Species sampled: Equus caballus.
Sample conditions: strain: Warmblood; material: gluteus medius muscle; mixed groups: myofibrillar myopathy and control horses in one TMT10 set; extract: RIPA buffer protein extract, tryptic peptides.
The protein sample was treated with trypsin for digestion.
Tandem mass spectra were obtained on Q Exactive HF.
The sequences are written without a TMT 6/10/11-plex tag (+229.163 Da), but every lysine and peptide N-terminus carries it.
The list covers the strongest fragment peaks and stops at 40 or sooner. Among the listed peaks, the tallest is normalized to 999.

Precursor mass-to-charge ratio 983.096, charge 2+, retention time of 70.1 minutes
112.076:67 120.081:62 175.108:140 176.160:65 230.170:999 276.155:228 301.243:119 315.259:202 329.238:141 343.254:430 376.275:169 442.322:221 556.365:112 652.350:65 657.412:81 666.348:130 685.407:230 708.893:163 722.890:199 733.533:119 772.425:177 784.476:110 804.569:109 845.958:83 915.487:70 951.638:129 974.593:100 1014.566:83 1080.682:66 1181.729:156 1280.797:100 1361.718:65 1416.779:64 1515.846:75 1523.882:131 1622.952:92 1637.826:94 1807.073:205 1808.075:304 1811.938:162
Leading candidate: LVNEVTEFAKK [firm]
Modifications: only the fixed ones
Calculated mass: 1964.1915 Da
Bonds covered: 10 of 10
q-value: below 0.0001
From protein: Albumin (ALB, P35747)
Location: 66-76
Species: Equus caballus
Measured neutral mass: 1964.177 Da
Order taken from the database: none
Marked peaks: 376.275: y1 | 733.533: y2 | 804.569: y3 | 951.638: y4 | 1080.682: y5 | 1181.729: y6 | 1280.797: y7 | 1523.882: y9 | 1622.952: y10 | 343.254: b1 | 442.322: b2 | 556.365: b3 | 685.407: b4 | 784.476: b5 | 1014.566: b7 | 315.259: a1 | 657.412: a4 | 974.593: parent-NH3^2+ | 120.081: imm(F) | 230.170: tag ion